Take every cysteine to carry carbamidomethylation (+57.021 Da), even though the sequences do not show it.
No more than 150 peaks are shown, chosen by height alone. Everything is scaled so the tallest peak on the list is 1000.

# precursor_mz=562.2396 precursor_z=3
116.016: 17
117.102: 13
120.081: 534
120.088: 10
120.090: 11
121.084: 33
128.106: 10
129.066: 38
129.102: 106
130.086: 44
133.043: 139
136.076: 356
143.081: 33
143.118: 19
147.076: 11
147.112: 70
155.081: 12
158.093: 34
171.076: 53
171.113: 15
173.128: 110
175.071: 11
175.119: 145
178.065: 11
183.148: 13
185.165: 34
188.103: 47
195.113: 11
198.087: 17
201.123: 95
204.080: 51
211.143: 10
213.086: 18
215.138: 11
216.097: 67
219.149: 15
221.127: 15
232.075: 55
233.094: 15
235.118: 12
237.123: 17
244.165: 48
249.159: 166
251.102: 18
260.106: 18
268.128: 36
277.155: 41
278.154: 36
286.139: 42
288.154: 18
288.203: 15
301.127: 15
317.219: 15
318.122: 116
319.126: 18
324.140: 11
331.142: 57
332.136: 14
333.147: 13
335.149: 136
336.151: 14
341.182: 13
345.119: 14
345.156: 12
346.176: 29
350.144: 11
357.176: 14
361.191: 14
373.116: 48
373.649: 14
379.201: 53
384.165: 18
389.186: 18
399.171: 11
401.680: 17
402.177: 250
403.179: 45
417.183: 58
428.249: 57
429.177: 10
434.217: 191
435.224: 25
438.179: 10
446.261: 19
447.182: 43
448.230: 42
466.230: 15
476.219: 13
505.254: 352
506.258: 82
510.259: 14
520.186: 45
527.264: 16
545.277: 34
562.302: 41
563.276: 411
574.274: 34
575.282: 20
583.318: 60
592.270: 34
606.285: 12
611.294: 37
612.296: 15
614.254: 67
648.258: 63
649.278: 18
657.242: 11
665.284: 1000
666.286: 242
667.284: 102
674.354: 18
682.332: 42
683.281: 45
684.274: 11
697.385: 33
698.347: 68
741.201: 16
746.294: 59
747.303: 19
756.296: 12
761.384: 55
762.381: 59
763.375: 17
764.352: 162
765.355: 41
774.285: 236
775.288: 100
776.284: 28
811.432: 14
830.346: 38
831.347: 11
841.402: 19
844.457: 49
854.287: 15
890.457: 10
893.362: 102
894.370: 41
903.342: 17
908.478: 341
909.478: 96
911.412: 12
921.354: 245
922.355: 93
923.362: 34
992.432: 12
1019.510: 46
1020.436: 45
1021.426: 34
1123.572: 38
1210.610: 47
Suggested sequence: TYHPDCFVCAVCR
P(correct): 99%
Other possibilities: none
Modifications: only the fixed ones
Formula: C71H105N21O21S3
Protein match: Actin-binding LIM protein 2 (Ablim2, Q8BL65)
Residues: 101-113
Peak identities: immonium F (120.081); immonium F M+1 (121.084); immonium C(cam) (133.043); immonium Y (136.076); AV-CO internal (143.118); y1-NH3 (158.093); AV internal (171.113); y1 (175.119); CA-CO internal (204.080); PD internal (213.086); CA internal (232.075); HP internal (235.118); a2 (237.123); VC internal (260.106); YH internal (301.127); y2-NH3 (318.122); y2-NH3 M+1 (319.126); VCA internal (331.142); y5++ (333.147); y2 (335.149); y2 M+1 (336.151); HPD internal (350.144); PDC internal (373.116); b3-H2O (384.165); b3 (402.177); b3 M+1 (403.179); y3 (434.217); y3 M+1 (435.224); y4 (505.254); y4 M+1 (506.258); PDCF internal (520.186); b5 (614.254); y5-NH3 (648.258); y5 (665.284); y5 M+1 (666.286); a6 (746.294); a6 M+1 (747.303); y6 (764.352); y6 M+1 (765.355); b6 (774.285); b6 M+1 (775.288); a7 (893.362); a7 M+1 (894.370); b7-H2O (903.342); y7 (911.412); b7 (921.354); b7 M+1 (922.355); b7 M+2 (923.362)
Likely co-fragmented peptide: IYSLSSQPIDHEGIK, charge 3, m/z 562.96; its peaks: y1 (147.112); b2 (277.155); y3 (317.219); y4 (446.261); y5 (583.318); y6 (698.347); y7 (811.432); y8 (908.478); y10 (1123.572); y11 (1210.610)

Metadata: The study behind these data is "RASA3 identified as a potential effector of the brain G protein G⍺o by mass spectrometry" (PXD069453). Organism of origin: Mus musculus. The sample: material: whole brain lysate immunoprecipitate; treatment: anti-Gαo IP, GDP; dose: 100 µM nucleotide; extract: gel plug in-gel tryptic digest. Enzyme: trypsin. Run on Q Exactive Plus, fragmented with HCD.